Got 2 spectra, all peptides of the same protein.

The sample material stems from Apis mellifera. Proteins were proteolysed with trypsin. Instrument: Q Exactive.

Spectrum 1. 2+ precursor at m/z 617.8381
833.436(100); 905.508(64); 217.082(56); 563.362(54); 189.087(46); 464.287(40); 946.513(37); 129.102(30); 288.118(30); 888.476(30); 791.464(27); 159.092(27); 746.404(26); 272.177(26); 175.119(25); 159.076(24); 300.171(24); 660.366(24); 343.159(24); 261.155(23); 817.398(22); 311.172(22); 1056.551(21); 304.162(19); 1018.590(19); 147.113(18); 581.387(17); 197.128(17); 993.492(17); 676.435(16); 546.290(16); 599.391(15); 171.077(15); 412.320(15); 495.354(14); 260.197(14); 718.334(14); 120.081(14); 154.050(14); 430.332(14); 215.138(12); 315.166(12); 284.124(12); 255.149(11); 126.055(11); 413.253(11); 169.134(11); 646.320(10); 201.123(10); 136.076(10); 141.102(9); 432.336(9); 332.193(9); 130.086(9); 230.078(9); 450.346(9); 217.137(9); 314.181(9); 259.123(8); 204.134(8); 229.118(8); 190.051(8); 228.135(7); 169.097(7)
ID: SEINDIVGFLK
Assignment confidence: 99%
Other candidates: none close
Annotated peaks: 120.08: imm(F); 129.10: y1-H2O; 130.09: y1-NH3; 147.11: y1; 189.09: a2; 217.08: b2; 260.20: y2; 343.16: internal-IND; 464.29: y4; 676.44: y6; 791.46: y7; 888.48: y8-NH3; 905.51: y8; 1018.59: y9

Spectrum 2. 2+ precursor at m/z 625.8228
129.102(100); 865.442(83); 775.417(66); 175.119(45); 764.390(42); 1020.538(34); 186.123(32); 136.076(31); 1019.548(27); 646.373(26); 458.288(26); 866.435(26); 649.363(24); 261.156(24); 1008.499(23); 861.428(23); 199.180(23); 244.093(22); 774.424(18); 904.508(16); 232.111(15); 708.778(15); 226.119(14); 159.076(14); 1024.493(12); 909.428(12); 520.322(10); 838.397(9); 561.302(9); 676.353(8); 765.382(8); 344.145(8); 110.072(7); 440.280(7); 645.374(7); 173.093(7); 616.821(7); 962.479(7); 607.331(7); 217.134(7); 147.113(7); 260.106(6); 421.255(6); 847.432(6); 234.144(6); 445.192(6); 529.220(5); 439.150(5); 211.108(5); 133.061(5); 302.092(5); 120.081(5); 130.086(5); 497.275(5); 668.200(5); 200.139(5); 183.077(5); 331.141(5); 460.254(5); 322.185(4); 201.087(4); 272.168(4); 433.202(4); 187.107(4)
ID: EAGKTDEVVFR
Assignment confidence: 99%
Other candidates: none close
Annotated peaks: 120.08: imm(F); 173.09: a2; 175.12: y1; 183.08: b2-H2O; 201.09: b2; 322.19: y2; 344.15: internal-DEV; 421.26: y3; 445.19: internal-TDEV; 497.28: y8++; 520.32: y4; 561.30: y10++; 616.82: p-H2O++; 649.36: y5; 764.39: y6; 847.43: y7-H2O; 865.44: y7

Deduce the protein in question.
Triosephosphate isomerase (Tpi, A4ZXC4).

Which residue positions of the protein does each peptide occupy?
SEINDIVGFLK (18-28), EAGKTDEVVFR (134-144).

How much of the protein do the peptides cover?
The sequence coverage is 22 of 247 residues, equal to 9%.